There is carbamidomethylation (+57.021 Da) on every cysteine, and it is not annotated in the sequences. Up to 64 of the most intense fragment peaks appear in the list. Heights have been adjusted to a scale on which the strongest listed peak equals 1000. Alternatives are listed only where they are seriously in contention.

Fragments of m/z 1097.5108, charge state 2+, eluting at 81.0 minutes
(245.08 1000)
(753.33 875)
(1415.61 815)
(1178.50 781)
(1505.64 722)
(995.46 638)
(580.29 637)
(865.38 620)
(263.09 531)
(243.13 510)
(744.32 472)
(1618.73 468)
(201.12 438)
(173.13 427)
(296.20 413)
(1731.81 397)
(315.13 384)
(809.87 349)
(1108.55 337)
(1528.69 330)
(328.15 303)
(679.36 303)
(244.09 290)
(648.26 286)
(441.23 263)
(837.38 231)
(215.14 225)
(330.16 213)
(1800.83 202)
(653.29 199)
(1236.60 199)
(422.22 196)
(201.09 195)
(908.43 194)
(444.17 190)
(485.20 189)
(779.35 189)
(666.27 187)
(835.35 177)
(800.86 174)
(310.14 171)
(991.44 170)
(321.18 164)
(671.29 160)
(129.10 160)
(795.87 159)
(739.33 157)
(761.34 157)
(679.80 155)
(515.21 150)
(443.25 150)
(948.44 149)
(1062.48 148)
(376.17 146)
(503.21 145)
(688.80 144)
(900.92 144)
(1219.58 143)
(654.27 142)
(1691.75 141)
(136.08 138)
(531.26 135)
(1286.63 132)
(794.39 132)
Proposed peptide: AENEAGVGHPSEPTEILSIED (0.99)
PTMs: none
Elemental formula: C92H144N24O38
Theoretical neutral mass: 2193.0073 Da
Share of listed intensity explained: 62%
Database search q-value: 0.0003
From protein: Titin (Ttn, A2ASS6)
Residues: 16049-16069
Taxon: Mus musculus
Residues the ladder does not order: A1-E2, G6-V7, G8-H9, P10-E12, P13-T14, E20-D21
Identified fragments: int LS-28 = 173.13 | b2 = 201.09 | int LS = 201.12 | int EI-28 = 215.14 | int EI = 243.13 | int EN = 244.09 | y2-18 = 245.08 | y2 = 263.09 | int EPT-18 = 310.14 | b3 = 315.13 | int EPT = 328.15 | int SIE = 330.16 | y3 = 376.17 | int PTEI = 441.23 | int EILS = 443.25 | b4 = 444.17 | b5 = 515.21 | b7-18 = 653.29 | b7-17 = 654.27 | b7 = 671.29 | b14-18^2 = 679.80 | b14^2 = 688.80 | b15-18^2 = 744.32 | b15^2 = 753.33 | b16-18^2 = 800.86 | b16^2 = 809.87 | a9 = 837.38 | b9 = 865.38 | b18-18^2 = 900.92 | b12 = 1178.50 | b15 = 1505.64 | b16 = 1618.73 | b17 = 1731.81 | b18-18 = 1800.83

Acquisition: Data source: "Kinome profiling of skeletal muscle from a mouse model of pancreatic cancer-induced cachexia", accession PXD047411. Species of origin: Mus musculus. The study examines how pancreatic cancer-induced cachexia changes the active kinome of skeletal muscle. Mice received orthotopic pancreatic cancer cells or a sham surgery. Quadriceps muscle was collected when tumour-bearing mice showed cachexia and was profiled by kinase inhibitor bead enrichment and LC-MS/MS. Conditions of this sample: strain: C57BL/6J; material: quadriceps muscle; extract: multiplexed kinase inhibitor bead enrichment. Enzymatic digestion was performed using trypsin. Acquisition: HCD on Q Exactive HF.